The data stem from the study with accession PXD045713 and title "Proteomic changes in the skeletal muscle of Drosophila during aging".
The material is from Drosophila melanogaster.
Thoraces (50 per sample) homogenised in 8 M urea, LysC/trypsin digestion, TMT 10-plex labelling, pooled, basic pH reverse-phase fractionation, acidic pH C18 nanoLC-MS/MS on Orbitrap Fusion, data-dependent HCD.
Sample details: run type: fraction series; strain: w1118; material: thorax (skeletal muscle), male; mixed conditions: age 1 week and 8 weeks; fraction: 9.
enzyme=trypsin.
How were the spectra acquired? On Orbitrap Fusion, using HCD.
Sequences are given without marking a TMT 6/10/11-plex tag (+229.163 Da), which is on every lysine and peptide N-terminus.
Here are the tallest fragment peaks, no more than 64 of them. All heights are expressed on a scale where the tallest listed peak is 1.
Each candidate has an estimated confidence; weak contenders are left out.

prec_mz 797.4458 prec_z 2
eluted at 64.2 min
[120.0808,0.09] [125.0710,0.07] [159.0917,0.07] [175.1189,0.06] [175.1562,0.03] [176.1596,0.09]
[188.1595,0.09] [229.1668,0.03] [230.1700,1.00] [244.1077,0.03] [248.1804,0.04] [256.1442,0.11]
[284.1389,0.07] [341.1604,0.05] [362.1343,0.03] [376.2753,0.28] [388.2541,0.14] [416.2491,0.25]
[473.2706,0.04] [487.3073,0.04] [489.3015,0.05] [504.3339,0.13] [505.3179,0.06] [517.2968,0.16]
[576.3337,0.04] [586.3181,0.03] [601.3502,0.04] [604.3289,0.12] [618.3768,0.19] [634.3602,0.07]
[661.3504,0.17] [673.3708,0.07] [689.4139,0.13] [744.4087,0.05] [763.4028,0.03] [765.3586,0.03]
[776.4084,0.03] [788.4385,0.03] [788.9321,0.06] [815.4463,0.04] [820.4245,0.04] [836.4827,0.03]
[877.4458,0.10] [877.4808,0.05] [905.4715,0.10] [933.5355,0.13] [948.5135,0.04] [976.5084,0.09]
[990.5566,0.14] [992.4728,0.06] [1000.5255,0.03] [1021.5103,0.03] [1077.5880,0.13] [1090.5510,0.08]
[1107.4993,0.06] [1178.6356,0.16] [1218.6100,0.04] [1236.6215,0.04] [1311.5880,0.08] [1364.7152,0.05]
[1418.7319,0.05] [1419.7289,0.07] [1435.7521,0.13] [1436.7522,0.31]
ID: WTSGPFANQK (99%)
Modifications: only the fixed ones
Molecular formula: C68[13C]8H114N16[15N]2O19
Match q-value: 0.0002
Observed mass: 1592.877 Da
Order not shown by the fragments: none
Assigned peaks:
m/z 376.2753: y1+
m/z 504.3339: y2+
m/z 618.3768: y3+
m/z 689.4139: y4+
m/z 836.4827: y5+
m/z 933.5355: y6+
m/z 990.5566: y7+
m/z 1077.5880: y8+
m/z 1178.6356: y9+
m/z 416.2491: b1+
m/z 517.2968: b2+
m/z 604.3289: b3+
m/z 661.3504: b4+
m/z 905.4715: b6+
m/z 976.5084: b7+
m/z 1090.5510: b8+
m/z 1218.6100: b9+
m/z 487.3073: y2-NH3+
m/z 601.3502: y3-NH3+
m/z 586.3181: b3-H2O+
m/z 388.2541: a1+
m/z 489.3015: a2+
m/z 576.3337: a3+
m/z 877.4808: a6+
m/z 948.5135: a7+
m/z 788.4385: precursor-H2O++
m/z 788.9321: precursor-NH3++
m/z 120.0808: imm(F)
m/z 159.0917: imm(W)
m/z 230.1700: cleaved tag